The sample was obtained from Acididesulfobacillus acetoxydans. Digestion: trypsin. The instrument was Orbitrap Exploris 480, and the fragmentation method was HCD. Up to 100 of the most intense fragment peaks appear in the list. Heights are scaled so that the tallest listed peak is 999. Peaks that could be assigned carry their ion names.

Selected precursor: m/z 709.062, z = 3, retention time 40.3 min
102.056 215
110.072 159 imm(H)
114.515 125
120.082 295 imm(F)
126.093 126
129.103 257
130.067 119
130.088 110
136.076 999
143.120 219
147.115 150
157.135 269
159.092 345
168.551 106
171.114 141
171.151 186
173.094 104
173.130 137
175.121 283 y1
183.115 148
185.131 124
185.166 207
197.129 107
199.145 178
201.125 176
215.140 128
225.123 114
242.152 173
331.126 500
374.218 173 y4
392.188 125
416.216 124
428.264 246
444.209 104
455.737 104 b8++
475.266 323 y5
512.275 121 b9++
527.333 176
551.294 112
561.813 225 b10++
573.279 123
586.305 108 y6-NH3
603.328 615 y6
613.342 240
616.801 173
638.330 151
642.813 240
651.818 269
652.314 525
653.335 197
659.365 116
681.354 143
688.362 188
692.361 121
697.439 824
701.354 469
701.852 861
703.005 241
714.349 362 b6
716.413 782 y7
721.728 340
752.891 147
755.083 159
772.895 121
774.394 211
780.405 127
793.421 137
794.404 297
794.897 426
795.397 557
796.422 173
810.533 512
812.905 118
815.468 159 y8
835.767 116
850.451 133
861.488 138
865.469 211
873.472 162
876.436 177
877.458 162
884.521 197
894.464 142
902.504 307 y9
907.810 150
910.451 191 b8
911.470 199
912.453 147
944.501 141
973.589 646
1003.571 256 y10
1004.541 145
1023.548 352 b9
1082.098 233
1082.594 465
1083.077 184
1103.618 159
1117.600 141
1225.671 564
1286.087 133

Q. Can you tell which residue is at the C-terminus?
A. Arginine, symbol R.

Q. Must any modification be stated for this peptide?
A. Negative.

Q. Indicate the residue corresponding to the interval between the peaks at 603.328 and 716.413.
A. The gap comes to 113.085. The residue that fits is leucine or isoleucine (L/I), residue mass 113.084.

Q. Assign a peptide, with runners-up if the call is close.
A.
#1 FMGQHIPVLVTSVLQTAAGR, probability 99%
Probable co-eluting peptide: VVLSNAFGIPALAVDTHVFR, charge 3, m/z 709.40; its peaks: 199.145 b2, 659.365 y5, 774.394 y6, 944.501 y8, 1225.671 y11